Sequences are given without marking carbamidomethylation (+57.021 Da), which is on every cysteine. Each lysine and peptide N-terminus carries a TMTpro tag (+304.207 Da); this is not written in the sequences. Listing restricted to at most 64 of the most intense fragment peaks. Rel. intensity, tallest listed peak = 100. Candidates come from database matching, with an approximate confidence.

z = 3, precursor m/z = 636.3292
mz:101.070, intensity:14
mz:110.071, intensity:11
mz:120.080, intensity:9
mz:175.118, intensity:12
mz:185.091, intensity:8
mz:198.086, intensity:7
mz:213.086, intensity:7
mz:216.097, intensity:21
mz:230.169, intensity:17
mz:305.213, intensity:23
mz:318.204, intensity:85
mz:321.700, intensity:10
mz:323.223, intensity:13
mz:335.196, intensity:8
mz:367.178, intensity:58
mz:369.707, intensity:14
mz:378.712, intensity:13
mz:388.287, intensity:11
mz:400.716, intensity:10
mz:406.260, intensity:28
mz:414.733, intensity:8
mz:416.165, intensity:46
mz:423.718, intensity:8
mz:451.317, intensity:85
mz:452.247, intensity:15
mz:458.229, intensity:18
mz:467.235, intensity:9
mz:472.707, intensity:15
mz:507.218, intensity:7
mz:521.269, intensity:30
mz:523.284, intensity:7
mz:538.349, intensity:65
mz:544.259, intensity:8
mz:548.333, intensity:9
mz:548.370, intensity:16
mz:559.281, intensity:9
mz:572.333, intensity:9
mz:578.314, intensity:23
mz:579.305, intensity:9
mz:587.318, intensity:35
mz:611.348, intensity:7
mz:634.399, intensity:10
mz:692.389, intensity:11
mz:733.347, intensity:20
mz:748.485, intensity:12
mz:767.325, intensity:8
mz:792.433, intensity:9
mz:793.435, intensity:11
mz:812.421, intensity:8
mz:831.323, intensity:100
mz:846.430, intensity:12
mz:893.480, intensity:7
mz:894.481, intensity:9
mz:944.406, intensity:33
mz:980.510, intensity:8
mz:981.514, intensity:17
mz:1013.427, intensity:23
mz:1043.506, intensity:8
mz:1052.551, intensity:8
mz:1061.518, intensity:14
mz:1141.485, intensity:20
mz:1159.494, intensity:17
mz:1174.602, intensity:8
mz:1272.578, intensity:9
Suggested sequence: M[+15.9949]S[+79.9663]PDLSQIPSK
Confidence in the match: confident
Other possibilities: nothing close
Modified residues: oxidation on M1 and phosphorylation on S2
Formula: C67[13C]14H138N15[15N]4O28PS
Monoisotopic mass: 1905.9768 Da
Error: -5.8 ppm
Intensity explained: 53%
Backbone bonds with an ion: 7 of 10
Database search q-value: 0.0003
Order not shown by the fragments: S2-D4, S6-Q7
Peaks accounted for: 831.323 b4 | 318.204 y3 2+ | 451.317 y1 | 538.349 y2 | 944.406 b5 | 521.269 b2-H3PO4 | 305.213 cleaved tag | 1013.427 b6-H2O | 216.097 SQ internal | 733.347 b4-H3PO4 | 1141.485 b7-H2O | 1159.494 b7 | 452.247 b1 | 101.070 immonium Q | 1061.518 b7-H3PO4 | 748.485 y4 | 846.430 b5-H3PO4 | 1272.578 b8 | 185.091 PS internal | 767.325 b4-CH4SO | 1174.602 b8-H3PO4 | 198.086 SQ-H2O internal | 213.086 PD internal

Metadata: TMT-labelled peptides enriched for phosphopeptides (pS/pT/pY), fractionated, analysed by LC-MS with a 180 min gradient. Sample conditions: fraction: 1. Protein cleavage by trypsin. Fragmented by HCD.